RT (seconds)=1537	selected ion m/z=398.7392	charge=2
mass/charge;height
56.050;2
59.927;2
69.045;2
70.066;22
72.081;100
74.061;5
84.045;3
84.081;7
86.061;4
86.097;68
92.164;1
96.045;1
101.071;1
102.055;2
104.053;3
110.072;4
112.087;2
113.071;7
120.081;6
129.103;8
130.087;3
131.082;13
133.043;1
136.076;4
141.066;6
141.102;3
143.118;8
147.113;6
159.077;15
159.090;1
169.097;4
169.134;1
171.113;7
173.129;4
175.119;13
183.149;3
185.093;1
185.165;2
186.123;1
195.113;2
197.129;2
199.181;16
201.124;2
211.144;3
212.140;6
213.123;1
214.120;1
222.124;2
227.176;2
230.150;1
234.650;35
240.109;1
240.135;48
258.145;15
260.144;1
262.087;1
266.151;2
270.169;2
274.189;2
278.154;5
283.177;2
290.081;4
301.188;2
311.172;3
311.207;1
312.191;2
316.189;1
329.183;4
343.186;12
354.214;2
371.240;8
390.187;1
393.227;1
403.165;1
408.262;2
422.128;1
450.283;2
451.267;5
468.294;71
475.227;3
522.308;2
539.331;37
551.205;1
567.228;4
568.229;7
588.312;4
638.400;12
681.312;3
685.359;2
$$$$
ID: GTVAPPVR [99%]
Modifications: none; Molecular formula: C35H61N11O10; Precursor mass error: +4.5 ppm; Matched intensity: 66%; Backbone bonds with an ion: 6 of 7; From protein: Isoaspartyl peptidase/L-asparaginase (Asrgl1, Q8C0M9); Protein positions: 6-13; Precursor neutral mass: 795.464 Da; Stretches of unproven order: G1-T2
Annotated peaks:
y1	175.12
y2	274.19
y3	371.24
y4	468.29
y4^2	234.65
y5	539.33
y5^2	270.17
y6	638.40
b2	159.08
b3	258.15
b4	329.18
y3-NH3	354.21
y4-H2O	450.28
y4-NH3	451.27
y5-NH3	522.31
b2-H2O	141.07
b3-H2O	240.14
b4-H2O	311.17
a2	131.08
a3	230.15
a4	301.19
internal AP-CO	141.10
internal VA-CO	143.12
internal AP	169.10
internal PV-CO	169.13
internal VA	171.11
internal TV-CO	173.13
internal PP	195.11
internal PV	197.13
internal TV	201.12
internal APP	266.15
imm P	70.07
imm V	72.08
imm T	74.06
imm R-NH3	112.09

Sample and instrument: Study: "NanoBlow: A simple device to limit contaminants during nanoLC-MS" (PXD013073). The sample was taken from Mus musculus. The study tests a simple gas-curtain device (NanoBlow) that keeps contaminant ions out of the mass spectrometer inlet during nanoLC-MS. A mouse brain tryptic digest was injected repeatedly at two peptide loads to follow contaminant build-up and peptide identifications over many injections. Sample conditions: material: brain tryptic digest; dose: 100 ng peptide injected. Proteolysis was carried out with trypsin. Fragmentation by HCD; spectra measured on Q Exactive.